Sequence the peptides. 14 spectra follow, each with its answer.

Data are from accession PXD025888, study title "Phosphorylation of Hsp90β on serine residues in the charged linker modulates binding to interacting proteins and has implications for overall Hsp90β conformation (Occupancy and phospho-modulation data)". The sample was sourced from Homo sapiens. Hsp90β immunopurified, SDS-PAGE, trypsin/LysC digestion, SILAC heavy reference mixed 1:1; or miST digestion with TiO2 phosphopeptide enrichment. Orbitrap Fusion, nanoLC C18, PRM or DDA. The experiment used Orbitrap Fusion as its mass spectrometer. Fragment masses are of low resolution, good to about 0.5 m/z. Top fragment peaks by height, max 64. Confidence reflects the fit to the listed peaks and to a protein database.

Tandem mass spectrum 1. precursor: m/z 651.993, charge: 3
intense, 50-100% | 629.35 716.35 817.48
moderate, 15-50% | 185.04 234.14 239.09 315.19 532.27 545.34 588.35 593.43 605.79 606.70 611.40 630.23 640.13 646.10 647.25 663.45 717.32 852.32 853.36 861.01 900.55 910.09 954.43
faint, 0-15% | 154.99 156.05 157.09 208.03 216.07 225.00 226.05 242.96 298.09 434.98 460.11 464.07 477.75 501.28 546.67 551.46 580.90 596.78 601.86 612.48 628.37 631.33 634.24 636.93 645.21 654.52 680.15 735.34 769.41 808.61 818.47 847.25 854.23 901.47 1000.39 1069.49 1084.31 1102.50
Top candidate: K(+8.01)PSPQDSHDTHSPPHLR(+10.01)
Estimated confidence: 99%
Matched peaks:
185.04  y_1
216.07  b_2-H2O
234.14  b_2
298.09  y_2
315.19  y_5^2+
477.75  y_8^2+
532.27  y_4
551.46  b_10^2+
629.35  y_5
630.23  y_5 isotope
646.10  p-H2O^3+
663.45  b_12^2+
716.35  y_6
717.32  y_6 isotope
817.48  y_14^2+
861.01  y_15^2+
954.43  y_8
1000.39  b_9
1069.49  y_9

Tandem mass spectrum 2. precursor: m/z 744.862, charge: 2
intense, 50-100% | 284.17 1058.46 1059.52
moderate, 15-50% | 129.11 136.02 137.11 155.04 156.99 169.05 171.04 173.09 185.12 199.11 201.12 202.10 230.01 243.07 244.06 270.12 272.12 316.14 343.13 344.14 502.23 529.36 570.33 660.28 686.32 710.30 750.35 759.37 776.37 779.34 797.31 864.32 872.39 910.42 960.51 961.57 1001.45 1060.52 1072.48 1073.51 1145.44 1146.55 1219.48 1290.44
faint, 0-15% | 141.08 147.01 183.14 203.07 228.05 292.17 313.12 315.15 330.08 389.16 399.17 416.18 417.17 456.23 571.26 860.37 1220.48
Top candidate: TPAFAESVTEGDVR(+10.01)
Estimated confidence: 99%
Matched peaks:
171.04  a_2
185.12  y_1
199.11  b_2
270.12  b_3
284.17  y_2
389.16  a_4
399.17  y_3 or b_4-H2O
417.17  b_4
456.23  y_4
686.32  y_6
872.39  y_8
1001.45  y_9
1072.48  y_10
1073.51  y_10 isotope
1219.48  y_11
1220.48  y_11 isotope

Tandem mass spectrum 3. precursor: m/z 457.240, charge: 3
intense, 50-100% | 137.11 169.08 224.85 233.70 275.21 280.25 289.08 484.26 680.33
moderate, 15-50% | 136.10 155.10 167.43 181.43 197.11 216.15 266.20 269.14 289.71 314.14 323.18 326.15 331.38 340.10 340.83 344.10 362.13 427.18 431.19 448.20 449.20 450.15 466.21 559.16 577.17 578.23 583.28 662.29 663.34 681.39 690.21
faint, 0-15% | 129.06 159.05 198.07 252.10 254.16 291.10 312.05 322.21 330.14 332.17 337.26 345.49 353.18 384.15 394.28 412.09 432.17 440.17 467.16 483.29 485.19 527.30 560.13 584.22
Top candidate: HSHSQLPVGTGNK(+8.01)
Estimated confidence: 99%
Matched peaks:
137.11  y_1-H2O
155.10  y_1
197.11  a_2
252.10  y_2-NH3
269.14  y_2
289.08  b_5^2+
326.15  y_3
340.83  y_7^2+
344.10  b_3-H2O
362.13  b_3
394.28  b_7^2+
427.18  y_4
449.20  b_4
466.21  y_5-H2O
484.26  y_5
485.19  y_5 isotope
559.16  b_5-H2O
577.17  b_5
578.23  b_5 isotope
583.28  y_6
584.22  y_6 isotope
680.33  y_7
681.39  y_7 isotope
690.21  b_6

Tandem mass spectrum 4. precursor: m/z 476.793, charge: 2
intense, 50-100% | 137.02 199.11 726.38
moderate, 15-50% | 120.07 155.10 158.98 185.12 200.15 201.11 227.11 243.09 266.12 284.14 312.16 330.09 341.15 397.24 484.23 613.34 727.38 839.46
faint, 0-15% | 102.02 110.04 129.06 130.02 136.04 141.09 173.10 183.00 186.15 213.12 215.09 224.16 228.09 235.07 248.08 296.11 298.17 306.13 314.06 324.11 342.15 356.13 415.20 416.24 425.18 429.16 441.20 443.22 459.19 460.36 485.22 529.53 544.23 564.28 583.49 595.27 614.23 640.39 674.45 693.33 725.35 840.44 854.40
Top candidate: LLIESLEK(+8.01)
Estimated confidence: 99%
Matched peaks:
137.02  y_1-H2O
155.10  y_1
199.11  a_2
227.11  b_2
266.12  y_2-H2O
284.14  y_2
298.17  y_5-H2O^2+
312.16  a_3
397.24  y_3
484.23  y_4
485.22  y_4 isotope
595.27  y_5-H2O
613.34  y_5
614.23  y_5 isotope
726.38  y_6
727.38  y_6 isotope
839.46  y_7
840.44  y_7 isotope

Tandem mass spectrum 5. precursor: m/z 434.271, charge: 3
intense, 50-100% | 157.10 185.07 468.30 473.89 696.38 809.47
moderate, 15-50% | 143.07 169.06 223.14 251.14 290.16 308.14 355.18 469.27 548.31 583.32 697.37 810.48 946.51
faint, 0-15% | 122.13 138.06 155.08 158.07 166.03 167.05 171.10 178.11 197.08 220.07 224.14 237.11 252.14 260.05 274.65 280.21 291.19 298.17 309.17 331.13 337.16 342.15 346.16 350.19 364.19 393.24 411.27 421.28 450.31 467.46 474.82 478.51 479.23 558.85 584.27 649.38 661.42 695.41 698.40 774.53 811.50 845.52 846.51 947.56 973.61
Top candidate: ALAVHLLDLGLR(+10.01)
Estimated confidence: 99%
Matched peaks:
157.10  a_2
167.05  b_2-H2O or y_1-H2O
185.07  y_1 or b_2
280.21  y_2-H2O
298.17  y_2
355.18  y_3 or b_4
450.31  y_4-H2O
468.30  y_4
469.27  y_4 isotope
473.89  y_8^2+ or b_9^2+
583.32  y_5
584.27  y_5 isotope
696.38  y_6
697.37  y_6 isotope
809.47  y_7
810.48  y_7 isotope
946.51  y_8 or b_9

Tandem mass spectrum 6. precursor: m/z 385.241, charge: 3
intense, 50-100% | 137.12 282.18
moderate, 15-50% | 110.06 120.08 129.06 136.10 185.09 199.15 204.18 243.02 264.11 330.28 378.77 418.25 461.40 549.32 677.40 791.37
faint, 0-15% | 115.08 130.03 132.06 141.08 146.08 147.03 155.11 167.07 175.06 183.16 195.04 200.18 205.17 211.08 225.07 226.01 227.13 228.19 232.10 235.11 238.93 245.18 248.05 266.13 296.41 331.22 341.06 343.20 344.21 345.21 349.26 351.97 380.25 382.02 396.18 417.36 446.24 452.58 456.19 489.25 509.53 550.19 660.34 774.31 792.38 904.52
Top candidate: K(+8.01)IINQMK(+8.01)PR(+10.01)
Estimated confidence: 99%
Matched peaks:
167.07  y_1-H2O
185.09  y_1
264.11  y_2-H2O
266.13  y_4-H2O^2+
282.18  y_2
345.21  b_3-H2O
396.18  y_6^2+
418.25  y_3
509.53  y_8^2+
549.32  y_4
550.19  y_4 isotope
660.34  y_5-NH3
677.40  y_5
791.37  y_6
792.38  y_6 isotope
904.52  y_7

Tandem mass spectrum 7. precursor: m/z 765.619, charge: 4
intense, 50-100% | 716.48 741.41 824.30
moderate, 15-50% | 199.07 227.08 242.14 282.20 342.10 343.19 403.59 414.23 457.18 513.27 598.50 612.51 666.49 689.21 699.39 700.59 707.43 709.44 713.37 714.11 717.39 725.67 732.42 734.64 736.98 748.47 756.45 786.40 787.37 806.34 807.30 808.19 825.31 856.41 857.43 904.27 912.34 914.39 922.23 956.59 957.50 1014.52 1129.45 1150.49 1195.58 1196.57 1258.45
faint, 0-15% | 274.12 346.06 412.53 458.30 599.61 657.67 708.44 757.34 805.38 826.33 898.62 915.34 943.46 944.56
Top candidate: ES(+79.97)R(+10.01)QESDPEDDDVK(+8.01)K(+8.01)PALQSSVVATSK(+8.01)
Estimated confidence: 90%
Alternatives: ESR(+10.01)QES(+79.97)DPEDDDVK(+8.01)K(+8.01)PALQSSVVATSK(+8.01) [10%]
Same sequence; the site is what is uncertain.
Matched peaks for the leading candidate:
199.07  b_2-H3PO4
242.14  y_2
343.19  y_3
414.23  y_4
513.27  y_5
598.50  y_12^2+
666.49  y_13^2+
699.39  y_7
734.64  y_14^2+
741.41  p-H3PO4^4+
786.40  y_8
787.37  y_8 isotope
824.30  b_7-H3PO4
825.31  b_7-H3PO4 isotope
904.27  b_7-H2O
914.39  y_9
915.34  y_9 isotope
922.23  b_7
956.59  y_18^2+
1195.58  y_12
1196.57  y_12 isotope

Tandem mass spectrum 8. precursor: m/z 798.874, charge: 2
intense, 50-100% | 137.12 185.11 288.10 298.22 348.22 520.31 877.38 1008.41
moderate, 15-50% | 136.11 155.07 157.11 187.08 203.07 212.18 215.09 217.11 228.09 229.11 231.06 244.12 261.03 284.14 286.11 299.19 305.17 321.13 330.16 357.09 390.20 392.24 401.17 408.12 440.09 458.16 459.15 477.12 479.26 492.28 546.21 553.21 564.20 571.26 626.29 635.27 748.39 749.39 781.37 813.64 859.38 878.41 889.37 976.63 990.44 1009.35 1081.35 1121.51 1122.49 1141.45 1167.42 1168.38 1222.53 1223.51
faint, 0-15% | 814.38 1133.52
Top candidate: DDGSTLMEIDGDK(+8.01)GK(+8.01)
Estimated confidence: 99%
Matched peaks:
137.12  y_1-H2O
155.07  y_1
203.07  a_2
212.18  y_2
231.06  b_2
288.10  b_3
330.16  y_3-H2O
348.22  y_3
357.09  b_4-H2O
458.16  b_5-H2O
520.31  y_5
571.26  b_6-H2O
635.27  y_6
748.39  y_7
749.39  y_7 isotope
859.38  y_8-H2O
877.38  y_8
878.41  y_8 isotope
990.44  y_9-H2O
1008.41  y_9
1009.35  y_9 isotope
1121.51  y_10
1122.49  y_10 isotope
1222.53  y_11
1223.51  y_11 isotope

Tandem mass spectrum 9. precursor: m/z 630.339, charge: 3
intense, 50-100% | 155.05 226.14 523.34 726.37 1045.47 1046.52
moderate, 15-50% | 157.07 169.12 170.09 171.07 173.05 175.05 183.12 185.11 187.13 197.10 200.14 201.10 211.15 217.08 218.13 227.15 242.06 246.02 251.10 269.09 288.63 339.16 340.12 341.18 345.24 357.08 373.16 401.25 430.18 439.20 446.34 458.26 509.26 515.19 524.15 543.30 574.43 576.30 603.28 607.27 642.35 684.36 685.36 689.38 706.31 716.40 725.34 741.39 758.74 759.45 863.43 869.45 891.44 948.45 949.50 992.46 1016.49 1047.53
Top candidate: LPQFGISTPGSDLHVNAK(+8.01)
Estimated confidence: 99%
Matched peaks:
155.05  y_1
183.12  a_2
211.15  b_2
226.14  y_2
288.63  y_5^2+
339.16  b_3
340.12  y_3
345.24  y_6^2+
439.20  y_4
446.34  y_8^2+
458.26  a_4
523.34  y_10^2+
543.30  b_11^2+ or b_5
576.30  y_5
689.38  y_6
725.34  b_7-H2O
891.44  y_8
948.45  y_9
949.50  y_9 isotope
1045.47  y_10
1046.52  y_10 isotope

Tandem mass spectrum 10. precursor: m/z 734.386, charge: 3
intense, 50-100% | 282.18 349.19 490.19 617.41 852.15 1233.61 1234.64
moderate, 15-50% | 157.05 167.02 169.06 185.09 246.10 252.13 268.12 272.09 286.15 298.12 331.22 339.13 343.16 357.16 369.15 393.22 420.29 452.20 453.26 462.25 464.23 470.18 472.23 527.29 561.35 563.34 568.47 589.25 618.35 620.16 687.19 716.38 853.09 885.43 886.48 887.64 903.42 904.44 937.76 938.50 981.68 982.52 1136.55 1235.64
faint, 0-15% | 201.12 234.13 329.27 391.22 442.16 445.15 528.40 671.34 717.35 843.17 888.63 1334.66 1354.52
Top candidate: AAPSTAPAEATPPK(+8.01)PGEAEAPPK(+8.01)
Estimated confidence: 99%
Matched peaks:
234.13  y_2-H2O
252.13  y_2
331.22  y_3-H2O
349.19  y_3
420.29  y_4
452.20  y_9^2+
617.41  y_12^2+
687.19  y_21^3+
852.15  y_17^2+
885.43  y_9-H2O
886.48  y_9-H2O isotope
887.64  y_18^2+
903.42  y_9
904.44  y_9 isotope
981.68  y_20^2+
1136.55  y_11
1233.61  y_12
1234.64  y_12 isotope
1334.66  y_13

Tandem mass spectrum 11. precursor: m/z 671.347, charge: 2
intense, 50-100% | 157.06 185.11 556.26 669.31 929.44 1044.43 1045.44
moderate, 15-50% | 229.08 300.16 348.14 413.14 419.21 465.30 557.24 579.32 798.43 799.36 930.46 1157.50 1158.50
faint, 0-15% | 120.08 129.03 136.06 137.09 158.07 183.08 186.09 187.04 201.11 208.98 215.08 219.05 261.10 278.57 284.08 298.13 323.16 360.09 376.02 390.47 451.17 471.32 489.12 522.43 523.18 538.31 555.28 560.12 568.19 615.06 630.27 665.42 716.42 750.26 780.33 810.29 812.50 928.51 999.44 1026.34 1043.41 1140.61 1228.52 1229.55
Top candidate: LALDMEIHAYR(+10.01)
Estimated confidence: 99%
Matched peaks:
136.06  immonium Y
157.06  a_2
185.11  y_1 or b_2
298.13  b_3
348.14  y_2
413.14  b_4
419.21  y_3
465.30  y_7^2+
538.31  y_4-H2O
556.26  y_4
557.24  y_4 isotope
579.32  y_9^2+ or b_10^2+
615.06  y_10^2+
669.31  y_5
780.33  y_6-H2O
798.43  y_6
799.36  y_6 isotope
929.44  y_7
930.46  y_7 isotope
1026.34  y_8-H2O
1044.43  y_8
1045.44  y_8 isotope
1157.50  y_9
1158.50  y_9 isotope
1228.52  y_10

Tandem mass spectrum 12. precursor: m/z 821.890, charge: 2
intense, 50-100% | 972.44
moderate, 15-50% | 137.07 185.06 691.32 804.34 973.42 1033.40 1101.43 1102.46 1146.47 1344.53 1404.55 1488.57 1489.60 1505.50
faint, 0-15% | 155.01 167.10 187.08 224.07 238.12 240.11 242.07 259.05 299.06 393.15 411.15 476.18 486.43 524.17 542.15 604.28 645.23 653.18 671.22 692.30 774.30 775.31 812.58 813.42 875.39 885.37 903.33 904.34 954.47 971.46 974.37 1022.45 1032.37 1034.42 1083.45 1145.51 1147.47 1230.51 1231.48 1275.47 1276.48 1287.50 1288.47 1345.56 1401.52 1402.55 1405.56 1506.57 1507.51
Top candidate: GPSGGGEEPALSQYQR(+10.01)
Estimated confidence: 99%
Matched peaks:
137.07  b_2-H2O
155.01  b_2
167.10  y_1-H2O
185.06  y_1
224.07  b_3-H2O
242.07  b_3
299.06  b_4
476.18  y_3
524.17  b_7-H2O
542.15  b_7
604.28  y_4
653.18  b_8-H2O
671.22  b_8
691.32  y_5
692.30  y_5 isotope
804.34  y_6
812.58  p-H2O^2+
875.39  y_7
954.47  y_8-H2O
972.44  y_8
973.42  y_8 isotope
1083.45  y_9-H2O
1101.43  y_9
1102.46  y_9 isotope
1230.51  y_10
1231.48  y_10 isotope
1287.50  y_11
1288.47  y_11 isotope
1344.53  y_12
1345.56  y_12 isotope
1401.52  y_13
1402.55  y_13 isotope
1488.57  y_14
1489.60  y_14 isotope

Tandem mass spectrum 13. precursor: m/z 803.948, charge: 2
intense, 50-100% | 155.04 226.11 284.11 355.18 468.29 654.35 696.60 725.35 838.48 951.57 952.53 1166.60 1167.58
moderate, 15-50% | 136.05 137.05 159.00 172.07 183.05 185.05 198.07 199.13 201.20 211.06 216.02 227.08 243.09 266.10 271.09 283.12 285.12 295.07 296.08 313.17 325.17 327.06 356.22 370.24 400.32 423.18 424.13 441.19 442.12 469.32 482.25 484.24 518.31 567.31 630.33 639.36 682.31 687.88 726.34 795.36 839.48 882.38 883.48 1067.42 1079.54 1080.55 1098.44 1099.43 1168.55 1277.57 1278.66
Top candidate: SAGPQSQLLASVIAEK(+8.01)
Estimated confidence: 99%
Matched peaks:
137.05  y_1-H2O
155.04  y_1
159.00  b_2
198.07  b_3-H2O
216.02  b_3
284.11  y_2
295.07  b_4-H2O
313.17  b_4
355.18  y_3
356.22  y_3 isotope
423.18  b_5-H2O
441.19  b_5
468.29  y_4
469.32  y_4 isotope
567.31  y_5
654.35  y_6
696.60  y_13^2+
725.35  y_7
726.34  y_7 isotope
838.48  y_8
839.48  y_8 isotope
882.38  b_9
951.57  y_9
952.53  y_9 isotope
1079.54  y_10
1080.55  y_10 isotope
1166.60  y_11
1167.58  y_11 isotope

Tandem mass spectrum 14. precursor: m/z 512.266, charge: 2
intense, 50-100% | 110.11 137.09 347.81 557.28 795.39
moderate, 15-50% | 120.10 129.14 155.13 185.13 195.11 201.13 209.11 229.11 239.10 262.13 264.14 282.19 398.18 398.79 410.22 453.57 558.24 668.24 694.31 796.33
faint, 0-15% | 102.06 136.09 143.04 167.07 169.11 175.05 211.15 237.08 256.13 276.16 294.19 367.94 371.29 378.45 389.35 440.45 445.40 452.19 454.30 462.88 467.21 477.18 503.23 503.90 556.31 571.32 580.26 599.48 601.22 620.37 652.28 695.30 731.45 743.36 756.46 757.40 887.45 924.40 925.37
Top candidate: VETHFQPR(+10.01)
Estimated confidence: 99%
Matched peaks:
110.11  immonium H
120.10  immonium F
167.07  y_1-H2O
185.13  y_1
201.13  a_2
211.15  b_2-H2O
229.11  b_2
264.14  y_2-H2O
282.19  y_2
347.81  y_5^2+
398.18  y_6^2+
410.22  y_3
462.88  y_7^2+
467.21  b_4
503.23  p-H2O^2+
557.28  y_4
558.24  y_4 isotope
694.31  y_5
695.30  y_5 isotope
795.39  y_6
796.33  y_6 isotope
924.40  y_7
925.37  y_7 isotope